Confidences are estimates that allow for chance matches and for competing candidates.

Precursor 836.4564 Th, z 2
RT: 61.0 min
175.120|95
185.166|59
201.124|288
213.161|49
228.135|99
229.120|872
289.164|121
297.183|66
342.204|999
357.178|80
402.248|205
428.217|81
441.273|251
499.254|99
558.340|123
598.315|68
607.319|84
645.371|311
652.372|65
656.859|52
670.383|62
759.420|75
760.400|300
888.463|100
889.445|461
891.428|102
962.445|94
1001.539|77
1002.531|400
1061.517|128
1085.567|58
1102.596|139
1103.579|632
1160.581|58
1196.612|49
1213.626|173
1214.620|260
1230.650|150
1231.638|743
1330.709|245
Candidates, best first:
* DLLVQTLEN(+0.98)SGVLNR (0.99)
Mods: deamidation on N9
Chemical formula: C71H122N20O26
Monoisotopic mass: 1670.8839 Da
Share of listed intensity explained: 83%
Taxon: Homo sapiens
Precursor neutral mass: 1670.898 Da
Identified fragments:
175.120 y(1)+
289.164 y(2)+
402.248 y(3)+
558.340 y(5)+
645.371 y(6)+
760.400 y(7)+
889.445 y(8)+
1002.531 y(9)+
1103.579 y(10)+
1231.638 y(11)+
1330.709 y(12)+
229.120 b(2)+
342.204 b(3)+
441.273 b(4)+
670.383 b(6)+
1085.567 y(10)-H2O+
1213.626 y(11)-H2O+
1214.620 y(11)-NH3+
607.319 y(11)-H2O++
652.372 b(6)-H2O+
201.124 a(2)+
185.166 int LV-CO
213.161 int LV
228.135 int VQ

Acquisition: The sample comes from Homo sapiens. Digested with trypsin. The peptide ions were fragmented by HCD.